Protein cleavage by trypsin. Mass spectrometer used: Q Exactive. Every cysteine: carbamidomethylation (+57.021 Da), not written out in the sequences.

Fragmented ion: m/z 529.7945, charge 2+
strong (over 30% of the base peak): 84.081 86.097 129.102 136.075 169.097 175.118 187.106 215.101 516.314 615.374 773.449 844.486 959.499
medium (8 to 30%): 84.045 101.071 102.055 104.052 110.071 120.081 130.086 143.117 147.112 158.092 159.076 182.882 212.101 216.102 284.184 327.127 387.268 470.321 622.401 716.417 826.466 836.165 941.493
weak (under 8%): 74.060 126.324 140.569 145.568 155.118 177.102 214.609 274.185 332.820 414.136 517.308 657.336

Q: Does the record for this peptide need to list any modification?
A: No.

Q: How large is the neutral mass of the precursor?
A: 1057.574 Da [(m/z − 1.00728) × 2].

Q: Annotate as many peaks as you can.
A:
* 74.060 = imm(T)
* 84.045 = imm(E-H2O)
* 86.097 = imm(L/I)
* 102.055 = imm(E)
* 158.092 = y1-NH3
* 159.076 = internal GT
* 175.118 = y1
* 187.106 = a2
* 215.101 = b2
* 216.102 = b2 M+1
* 274.185 = y2
* 387.268 = y3
* 516.314 = y4
* 615.374 = y5
* 716.417 = y6
* 773.449 = y7
* 826.466 = y8-H2O
* 844.486 = y8
* 941.493 = y9-H2O
* 959.499 = y9

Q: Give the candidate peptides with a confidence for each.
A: VDAGTVELVR (99%)

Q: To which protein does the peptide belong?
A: Peptidase M24 (NITMOv2_0188, A0A0K2G6Q5), residues 125 to 134.

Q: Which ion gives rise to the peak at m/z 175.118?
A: m/z 175.118 corresponds to y1, i.e. the last residue (R), charge 1+.